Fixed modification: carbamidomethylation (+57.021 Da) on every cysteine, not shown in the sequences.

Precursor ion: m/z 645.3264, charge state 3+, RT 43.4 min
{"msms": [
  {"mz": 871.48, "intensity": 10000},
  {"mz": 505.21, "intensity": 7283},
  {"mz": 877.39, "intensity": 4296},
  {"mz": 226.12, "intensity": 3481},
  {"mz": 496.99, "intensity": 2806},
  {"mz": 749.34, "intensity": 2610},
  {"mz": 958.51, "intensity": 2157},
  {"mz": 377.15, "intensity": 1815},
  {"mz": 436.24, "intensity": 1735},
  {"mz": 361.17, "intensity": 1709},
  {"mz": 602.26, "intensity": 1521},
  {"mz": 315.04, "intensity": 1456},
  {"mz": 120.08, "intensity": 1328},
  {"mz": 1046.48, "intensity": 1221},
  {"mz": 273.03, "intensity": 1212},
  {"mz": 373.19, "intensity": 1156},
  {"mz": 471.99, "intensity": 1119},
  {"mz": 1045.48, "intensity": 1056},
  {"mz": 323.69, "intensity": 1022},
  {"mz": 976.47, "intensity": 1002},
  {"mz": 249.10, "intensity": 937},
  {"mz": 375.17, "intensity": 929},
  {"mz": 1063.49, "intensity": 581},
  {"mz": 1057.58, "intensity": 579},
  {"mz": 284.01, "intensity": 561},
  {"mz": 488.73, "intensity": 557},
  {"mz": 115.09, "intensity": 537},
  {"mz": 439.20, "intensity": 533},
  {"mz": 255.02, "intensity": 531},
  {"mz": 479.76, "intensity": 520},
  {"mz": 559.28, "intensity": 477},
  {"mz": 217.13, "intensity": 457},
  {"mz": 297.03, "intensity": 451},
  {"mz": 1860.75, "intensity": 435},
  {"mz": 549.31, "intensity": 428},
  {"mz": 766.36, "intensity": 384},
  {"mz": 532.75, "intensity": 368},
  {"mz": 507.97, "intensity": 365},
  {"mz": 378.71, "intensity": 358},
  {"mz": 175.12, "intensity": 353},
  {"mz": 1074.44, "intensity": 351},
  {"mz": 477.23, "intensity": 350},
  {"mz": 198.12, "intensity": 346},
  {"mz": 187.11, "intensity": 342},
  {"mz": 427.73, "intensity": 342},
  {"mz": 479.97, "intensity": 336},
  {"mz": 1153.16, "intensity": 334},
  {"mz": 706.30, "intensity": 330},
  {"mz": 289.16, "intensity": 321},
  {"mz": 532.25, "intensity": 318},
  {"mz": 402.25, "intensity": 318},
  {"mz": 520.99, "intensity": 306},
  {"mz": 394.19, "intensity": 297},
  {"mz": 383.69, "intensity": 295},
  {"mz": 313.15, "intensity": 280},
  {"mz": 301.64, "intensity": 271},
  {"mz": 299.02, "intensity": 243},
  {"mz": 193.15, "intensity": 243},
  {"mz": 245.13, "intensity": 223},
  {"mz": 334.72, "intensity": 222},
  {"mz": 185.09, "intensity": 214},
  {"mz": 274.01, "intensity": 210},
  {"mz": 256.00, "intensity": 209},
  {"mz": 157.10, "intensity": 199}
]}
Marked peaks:
871.48 y7+
505.21 b4+
877.39 b7+
226.12 int(QP)
749.34 b6+
958.51 y8+
377.15 b3+
436.24 y7++
602.26 b5+
120.08 immonium F
1046.48 b9-H2O+ M+1
373.19 int(QPF)
1045.48 b9-H2O+
323.69 y5++
976.47 b8+
249.10 b2+
375.17 b6++
1063.49 b9+
1057.58 y9+
488.73 b8++
439.20 b7++
479.76 y8++
559.28 int(PFQVS)
217.13 int(PF-CO)
549.31 y4+
532.75 b9++ M+1
175.12 y1+
198.12 int(QP-CO)
187.11 int(VS)
427.73 y7-NH3++
289.16 y2+
532.25 b9++
402.25 y3+
394.19 int(HQQ)
313.15 int(SPQ)
301.64 b5++
245.13 int(PF)
185.09 int(SP)
157.10 int(SP-CO)
Top candidate: [Gln->pyro-Glu]-QHQQPFQVSPQPFLNR - firm, 99%
Chemical formula: C88H128N26O24
Explained intensity: 77%
Cleavages seen: 13 of 15
Protein's organism: Homo sapiens
Precursor neutral mass: 1932.957 Da
Stretches of unproven order: Q1-H2, P10-Q11

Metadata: This one is from Homo sapiens. Digest: trypsin. MS/MS fragmentation: HCD.